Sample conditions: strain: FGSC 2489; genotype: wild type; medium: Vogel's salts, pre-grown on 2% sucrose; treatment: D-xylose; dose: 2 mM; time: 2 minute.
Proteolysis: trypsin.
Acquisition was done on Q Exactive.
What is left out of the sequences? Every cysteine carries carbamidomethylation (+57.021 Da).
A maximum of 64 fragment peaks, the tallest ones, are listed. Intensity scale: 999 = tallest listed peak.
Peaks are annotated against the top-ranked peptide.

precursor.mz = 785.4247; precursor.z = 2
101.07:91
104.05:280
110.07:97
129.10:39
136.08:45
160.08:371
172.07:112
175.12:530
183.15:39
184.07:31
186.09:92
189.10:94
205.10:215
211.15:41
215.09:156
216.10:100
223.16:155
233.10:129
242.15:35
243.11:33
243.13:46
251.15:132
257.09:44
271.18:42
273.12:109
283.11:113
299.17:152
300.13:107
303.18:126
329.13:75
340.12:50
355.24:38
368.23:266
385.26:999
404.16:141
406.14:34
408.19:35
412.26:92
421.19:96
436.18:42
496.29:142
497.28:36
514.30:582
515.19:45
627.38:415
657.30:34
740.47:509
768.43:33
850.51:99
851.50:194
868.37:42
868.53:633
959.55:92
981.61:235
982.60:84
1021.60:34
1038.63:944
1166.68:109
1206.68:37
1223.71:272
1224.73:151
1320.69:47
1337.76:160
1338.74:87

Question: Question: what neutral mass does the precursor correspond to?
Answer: Take the m/z, subtract 1.00728, multiply what remains by 2, and you get 1568.835 Da.

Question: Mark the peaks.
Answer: 385.26: y3, 1038.63: y9, 868.53: y7, 514.30: y4, 175.12: y1, 740.47: y6, 627.38: y5, 104.05: M immonium, 1223.71: y11, 368.23: y3-NH3, 981.61: y8, 205.10: a2, 851.50: y7-NH3, 1337.76: y12, 215.09: b2-H2O, 299.17: int QGL, 496.29: y4-H2O, 404.16: b4, 233.10: b2, 172.07: int NG, 273.12: int TNG, 1166.68: y10, 300.13: int NGQ, 216.10: int TN, 412.26: int GLQL, 186.09: int GQ, 101.07: Q immonium, 329.13: b3-H2O, 243.13: int IE, 515.19: b5-NH3, 271.18: y2-NH3, 211.15: int PL, 183.15: int PL-CO, 355.24: int LQL, 1206.68: y11-NH3, 497.28: y4-NH3, 242.15: int LQ, 1021.60: y9-NH3, 243.11: int GQG

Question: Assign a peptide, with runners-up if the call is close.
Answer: MTNGQGLQLIEPLR
Certainty: 0.99
Alternative assignments: none found

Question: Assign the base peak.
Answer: m/z 385.26 corresponds to y3, i.e. the last 3 residues (PLR), charge 1+.